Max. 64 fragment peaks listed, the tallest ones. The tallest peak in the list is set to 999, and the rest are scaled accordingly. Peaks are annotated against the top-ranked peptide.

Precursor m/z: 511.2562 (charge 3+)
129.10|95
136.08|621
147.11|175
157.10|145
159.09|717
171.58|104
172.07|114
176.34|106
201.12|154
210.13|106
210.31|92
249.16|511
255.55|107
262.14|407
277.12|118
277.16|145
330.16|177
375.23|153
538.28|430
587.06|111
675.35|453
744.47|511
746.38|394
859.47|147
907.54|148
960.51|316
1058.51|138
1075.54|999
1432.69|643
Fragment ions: {"147.11": "y1 +K", "262.14": "y2 +D", "375.23": "y3 +L", "538.28": "y4 +Y", "675.35": "y5 +H", "746.38": "y6 +A", "859.47": "y7 +L", "960.51": "y8 +T", "1075.54": "y9 +D", "1432.69": "y13", "157.10": "b2 +VG", "1058.51": "y9-NH3", "129.10": "a2", "172.07": "GGG internal", "249.16": "YL-CO internal", "277.16": "YL internal", "136.08": "Y immonium", "159.09": "W immonium"}
Peptide call: VGGGWDTLAHYLDK, 99%
Formula: C70H102N18O21
Theoretical neutral mass: 1530.7467 Da
Share of listed intensity explained: 79%
Cleavages seen: 11 of 13
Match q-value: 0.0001
Residues whose order the peaks leave open: G3-W5

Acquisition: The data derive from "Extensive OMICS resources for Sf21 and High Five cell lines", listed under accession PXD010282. Species listed for the study: Spodoptera frugiperda and Trichoplusia ni. Experimental condition: strain: High Five; material: cells; extract: tryptic peptides, high pH reversed-phase prefractionated; method: MaxQuant Andromeda peak list, HCD FTMS. The peptides come from proteins digested with trypsin. Note that fragments of known charge are reported as if singly charged.